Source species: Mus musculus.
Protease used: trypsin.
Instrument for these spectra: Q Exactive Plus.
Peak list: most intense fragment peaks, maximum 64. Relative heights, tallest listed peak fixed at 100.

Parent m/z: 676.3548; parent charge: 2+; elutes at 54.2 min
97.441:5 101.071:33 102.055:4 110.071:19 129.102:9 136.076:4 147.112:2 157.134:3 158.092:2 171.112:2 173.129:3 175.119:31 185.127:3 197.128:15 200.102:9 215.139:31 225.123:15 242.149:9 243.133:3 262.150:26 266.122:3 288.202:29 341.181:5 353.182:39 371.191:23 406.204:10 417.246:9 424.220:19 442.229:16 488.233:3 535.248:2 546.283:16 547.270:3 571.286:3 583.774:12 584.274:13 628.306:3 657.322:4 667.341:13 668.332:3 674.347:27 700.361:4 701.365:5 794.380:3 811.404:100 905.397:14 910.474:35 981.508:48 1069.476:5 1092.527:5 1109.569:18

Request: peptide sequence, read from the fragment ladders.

Charge 2+ and m/z 676.3548 put the neutral mass of the precursor at 1350.695 Da.

Start at 19.018 (water plus a proton) and follow the y series from the C-terminus:
y1 175.119: +156.101 = R
y2 288.202: +113.083 = L/I
y3 417.246: +129.044 = E
y4 546.283: +129.037 = E
y5 674.347: +128.064 = Q
y6 811.404: +137.057 = H
y7 910.474: +99.070 = V
y8 981.508: +71.034 = A
y9 1109.569: +128.061 = Q
Spacing between the final y ion and MH+: 242.13 = a gap, perhaps E + L/I, or K + N

b series from the N-terminal end, starting value H+ (1.007):
b2 243.133: +242.126 = a gap, perhaps E + L/I, or K + N
b3 371.191: +128.058 = Q
b4 442.229: +71.038 = A

These singly charged ions give only part of the sequence: [242.126 Da]QAVHQEELR. L = Leu or Ile.

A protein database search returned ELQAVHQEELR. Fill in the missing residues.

- EL: calculated 242.127, observed 242.126
The whole peptide comes to 1350.689 Da, against 1350.695 measured.

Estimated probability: 99%
Matched peaks:
* 811.404 = y(6)
* 981.508 = y(8)
* 353.182 = b(3)-18
* 910.474 = y(7)
* 101.071 = imm Q
* 175.119 = y(1)
* 215.139 = a(2)
* 288.202 = y(2)
* 674.347 = y(5)
* 371.191 = b(3)
* 110.071 = imm H
* 424.220 = b(4)-18
* 1109.569 = y(9)
* 546.283 = y(4)
* 442.229 = b(4)
* 225.123 = b(2)-18
* 667.341 = precursor-18(2+)
* 406.204 = y(6)(2+)
* 200.102 = int(QA)
* 242.149 = int(LQ)
* 417.246 = y(3)
* 657.322 = y(5)-17
* 102.055 = a(1)
* 243.133 = b(2)
* 794.380 = y(6)-17
* 266.122 = int(HQ)
* 158.092 = y(1)-17
* 171.112 = int(AV)